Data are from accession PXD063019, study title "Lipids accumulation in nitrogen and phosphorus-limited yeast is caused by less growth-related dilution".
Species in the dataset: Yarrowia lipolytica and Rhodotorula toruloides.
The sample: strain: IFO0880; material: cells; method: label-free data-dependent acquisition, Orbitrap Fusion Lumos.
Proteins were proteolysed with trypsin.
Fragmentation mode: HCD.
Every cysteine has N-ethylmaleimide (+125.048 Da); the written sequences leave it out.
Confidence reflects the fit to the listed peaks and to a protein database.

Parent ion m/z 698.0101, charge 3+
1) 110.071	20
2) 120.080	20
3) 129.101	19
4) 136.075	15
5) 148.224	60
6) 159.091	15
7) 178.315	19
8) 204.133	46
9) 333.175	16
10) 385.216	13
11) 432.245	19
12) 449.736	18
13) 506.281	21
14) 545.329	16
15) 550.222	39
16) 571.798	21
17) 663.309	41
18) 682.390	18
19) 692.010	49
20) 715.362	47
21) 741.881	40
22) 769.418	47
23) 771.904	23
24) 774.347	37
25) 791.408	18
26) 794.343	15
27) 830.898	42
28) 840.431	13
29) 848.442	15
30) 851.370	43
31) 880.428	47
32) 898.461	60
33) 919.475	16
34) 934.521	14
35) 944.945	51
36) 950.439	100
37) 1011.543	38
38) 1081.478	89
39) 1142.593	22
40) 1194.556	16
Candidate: (-18.01)-ETAEHIMGVMIESHLVEGK
Match confidence: 30%
Precursor neutral mass: 2091.008 Da
Peak annotations: y2 (204.13), y3 (333.18), y4 (432.25), y5 (545.33), y6 (682.39), y7 (769.42), y7^2 (385.22), y8 (898.46), y8^2 (449.74), y9 (1011.54), y9^2 (506.28), y10 (1142.59), y10^2 (571.80), y13^2 (715.36), y14^2 (771.90), y15^2 (840.43), b5 (550.22), b6 (663.31), b7 (794.34), b8 (851.37), b9 (950.44), b10 (1081.48), b11 (1194.56), b14^2 (774.35), b15^2 (830.90), b16^2 (880.43), b17^2 (944.95), y1-18 (129.10), prec-18^3 (692.01), immonium H (110.07)